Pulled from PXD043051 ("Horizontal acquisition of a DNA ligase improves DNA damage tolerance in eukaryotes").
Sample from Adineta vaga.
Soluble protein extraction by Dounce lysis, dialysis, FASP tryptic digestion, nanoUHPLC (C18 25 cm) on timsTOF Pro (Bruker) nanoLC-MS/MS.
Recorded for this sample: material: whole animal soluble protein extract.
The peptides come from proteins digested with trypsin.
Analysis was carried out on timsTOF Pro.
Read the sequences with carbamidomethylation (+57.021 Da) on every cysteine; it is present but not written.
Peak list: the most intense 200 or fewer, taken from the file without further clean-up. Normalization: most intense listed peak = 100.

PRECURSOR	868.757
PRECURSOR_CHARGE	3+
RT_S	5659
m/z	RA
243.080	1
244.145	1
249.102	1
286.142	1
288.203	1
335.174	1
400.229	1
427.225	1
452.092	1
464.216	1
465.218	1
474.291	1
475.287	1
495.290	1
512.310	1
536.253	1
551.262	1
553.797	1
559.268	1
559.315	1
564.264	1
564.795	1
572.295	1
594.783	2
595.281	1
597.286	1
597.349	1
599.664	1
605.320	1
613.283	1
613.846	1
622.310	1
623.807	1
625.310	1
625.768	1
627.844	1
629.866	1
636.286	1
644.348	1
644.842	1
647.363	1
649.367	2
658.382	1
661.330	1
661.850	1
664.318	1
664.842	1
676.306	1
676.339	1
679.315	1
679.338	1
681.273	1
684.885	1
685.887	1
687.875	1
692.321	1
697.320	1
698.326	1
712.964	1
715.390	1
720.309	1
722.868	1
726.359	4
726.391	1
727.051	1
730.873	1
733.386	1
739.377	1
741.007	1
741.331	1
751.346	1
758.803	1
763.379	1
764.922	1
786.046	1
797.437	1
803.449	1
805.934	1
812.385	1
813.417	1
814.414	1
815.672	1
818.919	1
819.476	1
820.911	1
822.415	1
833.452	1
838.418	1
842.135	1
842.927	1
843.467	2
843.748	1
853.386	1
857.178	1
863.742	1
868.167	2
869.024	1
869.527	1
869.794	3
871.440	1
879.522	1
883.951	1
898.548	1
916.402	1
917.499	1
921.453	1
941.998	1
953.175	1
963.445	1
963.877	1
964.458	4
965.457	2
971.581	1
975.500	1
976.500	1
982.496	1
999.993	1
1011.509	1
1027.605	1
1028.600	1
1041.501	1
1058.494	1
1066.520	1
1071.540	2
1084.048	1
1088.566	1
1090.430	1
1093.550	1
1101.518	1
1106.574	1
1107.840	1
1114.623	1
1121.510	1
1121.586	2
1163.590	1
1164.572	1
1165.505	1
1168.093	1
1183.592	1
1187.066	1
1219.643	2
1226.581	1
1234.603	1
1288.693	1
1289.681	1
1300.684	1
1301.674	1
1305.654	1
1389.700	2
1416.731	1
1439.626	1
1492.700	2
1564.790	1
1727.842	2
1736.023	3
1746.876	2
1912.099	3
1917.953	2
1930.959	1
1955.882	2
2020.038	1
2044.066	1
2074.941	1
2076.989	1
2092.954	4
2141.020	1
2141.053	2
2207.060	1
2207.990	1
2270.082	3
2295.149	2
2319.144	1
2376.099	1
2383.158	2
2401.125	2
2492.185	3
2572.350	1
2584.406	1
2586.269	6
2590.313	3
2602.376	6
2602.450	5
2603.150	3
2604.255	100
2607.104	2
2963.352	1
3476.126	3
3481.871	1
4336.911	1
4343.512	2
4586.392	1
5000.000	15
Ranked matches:
1) IGDLLHTLQDFYSHSNWIEMGK | 0.90
PTMs: none | Elemental formula: C118H174N30O35S | Cleavages seen: 13 of 21 | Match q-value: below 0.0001 | Order not fixed by the main ion series: I1-D3, T7-D10, W17-I18, G21-K22
Peak labels:
286.142 → b3
335.174 → y3
464.216 → y4
512.310 → b5
551.262 → y9^2
553.797 → b10^2
594.783 → y10^2
595.281 → y10^2 iso1
649.367 → b6
676.306 → y11^2
741.331 → y12-NH3^2
763.379 → y6
812.385 → b14-NH3^2
820.911 → b14^2
921.453 → b16^2
964.458 → y8
965.457 → y8 iso1
1088.566 → b10-H2O
1101.518 → y9
1106.574 → b10
1416.731 → b12
1727.842 → b15
1955.882 → y16
2074.941 → y17-H2O
2092.954 → y17
2141.053 → b18
2270.082 → b19
2319.144 → y19
2401.125 → b20
2604.255 → parent